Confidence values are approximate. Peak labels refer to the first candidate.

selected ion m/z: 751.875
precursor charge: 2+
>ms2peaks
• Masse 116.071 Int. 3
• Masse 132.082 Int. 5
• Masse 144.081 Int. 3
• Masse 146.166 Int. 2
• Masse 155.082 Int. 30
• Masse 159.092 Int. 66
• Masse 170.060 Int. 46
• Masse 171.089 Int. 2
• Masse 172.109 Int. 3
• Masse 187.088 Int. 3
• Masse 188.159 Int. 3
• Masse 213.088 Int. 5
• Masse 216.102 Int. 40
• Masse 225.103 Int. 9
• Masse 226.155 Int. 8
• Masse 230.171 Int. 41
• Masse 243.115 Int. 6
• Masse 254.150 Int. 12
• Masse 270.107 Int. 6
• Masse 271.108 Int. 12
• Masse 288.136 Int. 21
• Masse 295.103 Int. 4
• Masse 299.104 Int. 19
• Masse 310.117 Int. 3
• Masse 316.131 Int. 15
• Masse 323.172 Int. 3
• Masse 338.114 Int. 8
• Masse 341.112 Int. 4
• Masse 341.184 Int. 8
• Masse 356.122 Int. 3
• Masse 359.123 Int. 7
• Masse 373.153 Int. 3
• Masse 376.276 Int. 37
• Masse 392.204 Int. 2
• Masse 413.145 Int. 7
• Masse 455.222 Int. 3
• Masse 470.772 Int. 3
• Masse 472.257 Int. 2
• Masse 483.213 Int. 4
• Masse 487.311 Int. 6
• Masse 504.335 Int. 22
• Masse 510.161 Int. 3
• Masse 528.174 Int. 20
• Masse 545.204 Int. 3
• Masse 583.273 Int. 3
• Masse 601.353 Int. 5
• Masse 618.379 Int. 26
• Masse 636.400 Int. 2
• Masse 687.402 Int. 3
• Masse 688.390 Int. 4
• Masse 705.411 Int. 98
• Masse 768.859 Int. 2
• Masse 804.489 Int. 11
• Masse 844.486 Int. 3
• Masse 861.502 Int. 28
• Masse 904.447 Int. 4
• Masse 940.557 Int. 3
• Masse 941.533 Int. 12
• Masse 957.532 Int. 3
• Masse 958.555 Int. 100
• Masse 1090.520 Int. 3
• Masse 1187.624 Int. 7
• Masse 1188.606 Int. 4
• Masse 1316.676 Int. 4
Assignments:
- 376.276: y1 +K[TMT6plex]
- 504.335: y2 +Q
- 618.379: y3 +N
- 705.411: y4 +S
- 861.502: y6 +GV
- 958.555: y7 +P
- 1187.624: y10 +GGD
- 1316.676: y11 +E
- 316.131: b2 +WE
- 373.153: b3 +G
- 545.204: b5 +GD
- 487.311: y2-NH3
- 601.353: y3-NH3
- 687.402: y4-H2O
- 688.390: y4-NH3
- 941.533: y7-NH3
- 470.772: y7-H2O^2
- 288.136: a2
- 155.082: internal PG
- 213.088: internal DP
- 254.150: internal PGV
- 270.107: internal GDP
- 341.184: internal PGVS
- 359.123: internal EGGD
- 159.092: imm(W)
- 230.171: intact tag
Possible peptides: {"WEGGDPGVSNQK[TMT6plex]": "99%"}
Mods: a TMT 6/10/11-plex tag on K12 | Molecular formula: C62[13C]4H100N17[15N]O22 | Monoisotopic mass: 1501.7364 Da | Share of listed intensity explained: 68% | Backbone bonds with an ion: 9 of 11 | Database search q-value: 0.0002 | Source protein: Heat shock 70 kDa protein 12A (Hspa12a, Q8K0U4) | Order not fixed by the main ion series: G4-D5, G7-V8

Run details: organism=Mus musculus. Conditions of this sample: material: brain myelin; mixed conditions: wild type and FA2H knockout at 6, 13 and 17 months. Proteolysis was carried out with trypsin. Instrument for these spectra: LTQ Orbitrap Velos. The software merged each recognised isotope cluster into one peak at charge 1.